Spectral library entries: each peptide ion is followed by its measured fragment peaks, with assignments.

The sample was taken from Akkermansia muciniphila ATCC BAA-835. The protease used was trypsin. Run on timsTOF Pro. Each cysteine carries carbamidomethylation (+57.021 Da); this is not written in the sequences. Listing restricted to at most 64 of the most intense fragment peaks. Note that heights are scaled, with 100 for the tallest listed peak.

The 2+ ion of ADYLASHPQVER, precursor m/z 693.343
[1385.6769, 100] precursor
[628.3393, 21] y5
[923.4649, 11] y8
[852.4310, 8] y7
[765.3973, 8] y6
[350.1339, 6] b3
[1200.6136, 6]
[600.3086, 5] y10²⁺
[1036.5521, 5] y9
[730.3542, 4] a7
[758.3444, 4] b7
[1368.6683, 3]
[740.3348, 3] b7-H2O
[463.2195, 3] b4
[621.2823, 3] b6
[534.2540, 2] b5
[435.2210, 2] a4
[592.2950, 2]
[657.8241, 2] y11²⁺
[852.4253, 2]
[603.2776, 1] b6-H2O
[611.3084, 1] y5-NH3
Estimated confidence: 99%

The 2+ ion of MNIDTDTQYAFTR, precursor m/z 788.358
[1575.7051, 100] precursor
[1557.6881, 49]
[657.3336, 38] y5
[246.0910, 36] b2
[1217.5413, 34] y10
[494.2701, 31] y4
[1102.5144, 31] y9
[1001.4666, 30] y8
[1330.6248, 30] y11
[886.4384, 28] y7
[785.3890, 23] y6
[423.2338, 23] y3
[474.1996, 21] b4
[359.1730, 18] b3
[1540.6663, 14]
[1444.6608, 12] y12
[575.2480, 11] b5
[690.2724, 11] b6
[1426.6565, 9] y12-H2O
[656.8110, 8] y11-H2O²⁺
[276.1680, 7] y2
[457.1726, 7] b4-NH3
[791.3195, 7] b7
[558.2226, 6] b5-NH3
[672.2493, 6]
[773.3043, 6] b7-H2O
[1199.5255, 5] y10-H2O
[330.1687, 5]
[343.1591, 4] internal NID
[314.1523, 4]
[557.2375, 4] b5-H2O
[445.1906, 4] internal IDTD
[546.2443, 4]
[902.3619, 4] b8-NH3
[540.2134, 3]
[1575.6414, 3]
[247.0841, 3]
[229.0638, 3] b2-NH3
[1153.4823, 3] b10
[528.2308, 3]
[919.3807, 2] b8
[1135.4581, 2]
[1084.4976, 2] y9-H2O
[444.2098, 2] internal NIDT
[1082.4425, 2] b9
[1408.6187, 2]
[1437.6223, 2]
[756.2795, 2]
[1064.4120, 2]
[1340.5999, 2]
[609.2557, 2]
[762.3286, 2]
[1085.4440, 2]
[600.2654, 2] y10-H2O²⁺
[1559.6395, 2]
[983.4481, 2] y8-H2O
[201.0692, 2]
[218.0942, 2] a2
[228.1378, 2]
[870.4169, 2]
[462.1639, 2]
[886.3939, 2]
[655.2355, 2]
[512.1994, 2]
Estimated confidence: 99%

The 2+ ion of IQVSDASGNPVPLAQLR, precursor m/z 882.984
[1764.9570, 100] precursor
[697.4338, 64] y6
[893.5525, 51] y8
[872.4058, 27] b9
[1746.9481, 22]
[1762.8866, 21]
[1764.8895, 18]
[1523.8132, 13] y15
[614.3135, 13] b6
[884.9346, 11]
[1768.8031, 9]
[1765.7053, 8]
[1763.7281, 8]
[416.2634, 8] y3
[1068.5239, 7] b11
[762.4053, 7] y15²⁺
[1651.8635, 7] y16
[1747.8605, 7]
[515.2499, 6]
[701.3397, 6] b7
[242.1491, 6] b2
[341.2219, 6] b3
[796.5041, 5] y7
[488.3084, 4]
[1222.6694, 4] y12
[827.3935, 4]
[794.3914, 4]
[759.3736, 4]
[1034.4946, 4]
[773.3373, 4]
[586.3179, 3] a6
[1065.6191, 3]
[398.2424, 3]
[1051.4956, 3] b11-NH3
[754.3467, 3]
[874.3771, 3]
[680.3691, 3]
[487.2994, 3] y4
[713.3800, 3]
[665.3215, 3]
[825.9375, 3]
[414.2613, 3]
[627.7625, 3]
[542.2396, 3]
[429.2118, 3]
[686.7927, 3]
[673.3394, 3]
[769.4687, 3]
[817.4573, 3]
[1069.5427, 3]
[856.9628, 3]
[798.5078, 3]
[845.4194, 3]
[486.2035, 3]
[527.2446, 3]
[669.3592, 3] y13²⁺
[876.4445, 3]
[760.4159, 2]
[717.8575, 2]
[444.2138, 2]
[486.2508, 2]
[506.2047, 2]
[528.2913, 2]
[591.2216, 2]
Estimated confidence: 99%

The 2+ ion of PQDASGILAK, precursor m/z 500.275
[999.5464, 100] precursor
[774.4307, 36] y8
[669.3166, 24] b7
[885.4637, 20] y9-NH3
[902.4905, 19] y9
[982.5217, 17]
[641.4087, 11] y7-H2O
[555.2316, 11]
[659.4079, 10] y7
[513.3459, 10]
[641.3211, 8] a7
[651.3116, 7] b7-H2O
[331.2344, 7] y3
[588.3651, 6] y6
[782.3940, 5] b8
[412.1795, 5] b4
[341.1460, 5] b3
[754.4853, 5]
[226.1190, 4] b2
[539.2089, 4] b6-NH3
[538.2252, 4] b6-H2O
[313.1133, 3]
[572.2685, 3]
[391.7060, 3]
[245.0758, 3]
[219.1496, 3]
[482.2676, 3]
[745.4500, 3]
[624.3757, 3]
[784.4010, 2]
[527.2369, 2]
[485.7936, 2]
[315.1293, 2] internal QDA
[544.2699, 2]
[559.2838, 2]
[228.0622, 2]
[575.3074, 2]
[444.3120, 2] y4
[554.2505, 2]
[459.1810, 2]
[755.4073, 2]
[218.1518, 2] y2
[367.1280, 2]
[469.2301, 2]
[467.1865, 2]
[506.2665, 2]
[652.2835, 2] b7-NH3
[702.4069, 2]
[479.6987, 2]
[529.3044, 1]
[419.7629, 1]
[461.2149, 1]
[591.9951, 1]
[629.3309, 1]
[509.2311, 1]
[557.2990, 1]
[340.1439, 1]
[740.3477, 1]
[404.7310, 1]
[643.3292, 1]
[469.6792, 1]
[640.9911, 1]
[296.1126, 1]
[555.2607, 1]
Estimated confidence: 99%

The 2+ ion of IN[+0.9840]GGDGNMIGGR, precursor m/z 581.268
[1161.5288, 100] precursor
[1048.4415, 43] y11
[1160.5758, 21]
[704.3455, 20] y7
[933.4125, 13] y10
[289.1630, 11] y3
[533.2844, 10] y5
[402.2442, 8] y4
[1144.4988, 6]
[629.1829, 5]
[876.4009, 5] y9
[345.1037, 4] internal N[+0.9840]GGD
[516.2087, 4] y11-NH3²⁺
[458.1919, 4] b5
[499.1404, 4]
[732.3511, 4]
[820.3688, 4]
[647.3246, 4] y6
[1048.4886, 4]
[704.3250, 3]
[945.4116, 3]
[1125.5021, 3]
[760.2939, 3] b8
[1030.4097, 3]
[492.1517, 3]
[640.3454, 2]
[646.3135, 2]
[961.2575, 2]
[764.4034, 2]
[440.1700, 2] b5-H2O
[572.2661, 2] precursor-H2O²⁺
[232.1417, 2] y2
[402.1312, 2]
[819.3769, 2] y8
[876.3819, 2]
[523.8826, 2]
[322.1528, 2]
[772.4225, 2]
[611.2396, 2] b7-H2O
[507.2018, 2]
[861.3727, 2]
[476.7374, 2]
[541.6855, 2]
[498.1564, 2]
[744.2718, 2]
[858.4130, 2]
[565.2861, 2]
[847.4399, 2]
[927.4382, 2]
[299.1004, 2]
[269.1156, 2] b3-NH3
[391.1519, 2]
[540.2631, 2]
[540.2300, 1]
[871.4069, 1]
[307.0992, 1]
[345.1778, 1]
[467.1763, 1]
[515.7168, 1] y11-H2O²⁺
[516.2451, 1]
[487.2016, 1]
[402.2080, 1]
[686.3657, 1]
[407.6804, 1]
Estimated confidence: 99%